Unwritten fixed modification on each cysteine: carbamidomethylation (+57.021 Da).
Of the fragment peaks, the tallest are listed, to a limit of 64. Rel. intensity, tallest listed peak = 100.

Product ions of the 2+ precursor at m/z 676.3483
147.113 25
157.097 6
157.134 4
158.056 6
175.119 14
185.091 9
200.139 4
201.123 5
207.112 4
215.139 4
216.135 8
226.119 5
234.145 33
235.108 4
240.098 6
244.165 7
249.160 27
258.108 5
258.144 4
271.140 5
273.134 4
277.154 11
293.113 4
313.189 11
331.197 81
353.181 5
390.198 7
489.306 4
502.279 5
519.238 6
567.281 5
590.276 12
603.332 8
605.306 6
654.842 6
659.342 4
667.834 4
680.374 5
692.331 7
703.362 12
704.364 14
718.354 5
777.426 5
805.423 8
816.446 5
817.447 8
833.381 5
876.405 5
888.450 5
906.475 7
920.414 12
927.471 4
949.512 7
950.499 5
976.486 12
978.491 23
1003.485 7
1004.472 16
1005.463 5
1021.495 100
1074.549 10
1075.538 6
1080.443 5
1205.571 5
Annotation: 1021.495 b9, 331.197 y3, 234.145 y2, 147.113 y1, 978.491 y9-NH3, 1004.472 b9-NH3, 313.189 y3-H2O, 185.091 internal PS, 216.135 y2-H2O, 906.475 b8, 1003.485 b9-H2O, 157.097 internal PS-CO, 226.119 b2-NH3, 777.426 b7, 1205.571 b11, 667.834 precursor-NH3(2+)
Top candidate: KNNHIVAEDPSK, 90%
Mods: none; Molecular formula: C57H94N18O20; Theoretical neutral mass: 1350.6892 Da; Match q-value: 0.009; Source protein: Chromodomain-helicase-DNA-binding protein 7 (CHD7, Q9P2D1); Position in protein: 602-613; Observed mass: 1350.682 Da; Residues the ladder does not order: K1-A7

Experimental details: Taxonomy: Homo sapiens. Protease for the digest: trypsin. Data were collected on Q Exactive HF.